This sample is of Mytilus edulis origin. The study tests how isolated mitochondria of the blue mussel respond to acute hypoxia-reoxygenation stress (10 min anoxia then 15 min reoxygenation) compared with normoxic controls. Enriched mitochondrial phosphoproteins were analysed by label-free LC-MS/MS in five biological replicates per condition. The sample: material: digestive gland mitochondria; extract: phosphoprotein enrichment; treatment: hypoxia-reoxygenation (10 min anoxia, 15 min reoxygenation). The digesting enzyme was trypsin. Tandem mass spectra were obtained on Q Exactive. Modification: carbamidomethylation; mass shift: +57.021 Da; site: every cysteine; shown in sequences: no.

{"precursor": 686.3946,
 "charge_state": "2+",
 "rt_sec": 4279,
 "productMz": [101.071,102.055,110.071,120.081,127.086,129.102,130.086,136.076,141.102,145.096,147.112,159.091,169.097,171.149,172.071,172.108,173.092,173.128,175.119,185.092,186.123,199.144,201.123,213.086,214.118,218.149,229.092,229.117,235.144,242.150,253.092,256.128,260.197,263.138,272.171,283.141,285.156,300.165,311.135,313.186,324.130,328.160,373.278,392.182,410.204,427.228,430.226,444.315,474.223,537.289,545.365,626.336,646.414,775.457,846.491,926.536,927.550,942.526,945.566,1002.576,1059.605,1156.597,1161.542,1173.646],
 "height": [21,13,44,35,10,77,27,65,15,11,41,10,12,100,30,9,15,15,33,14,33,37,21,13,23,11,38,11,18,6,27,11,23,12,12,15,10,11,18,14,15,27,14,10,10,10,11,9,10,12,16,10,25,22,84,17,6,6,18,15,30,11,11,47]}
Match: VVNGGVAETTALLK (high, 99%)
Modified residues: none; Molecular formula: C60H106N16O20; Calculated monoisotopic mass: 1370.7769 Da; Precursor error: -1.7 ppm; Matched intensity: 52%; Cleavages seen: 12 of 13; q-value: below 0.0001; Precursor neutral mass: 1370.775 Da; Order not shown by the fragments: none
Interpreted peaks: 102.055: immonium E, 129.102: y(1)-H2O, 130.086: y(1)-NH3, 147.112: y(1), 171.149: a(2), 199.144: b(2), 214.118: int. GGV, 229.092: int. NGG, 260.197: y(2), 285.156: int. GGVA, 313.186: b(3), 328.160: int. VNGG, 373.278: y(3), 410.204: b(5)-NH3, 427.228: b(5), 444.315: y(4), 545.365: y(5), 646.414: y(6), 775.457: y(7), 846.491: y(8), 927.550: y(9)-H2O, 945.566: y(9), 1002.576: y(10), 1059.605: y(11), 1173.646: y(12)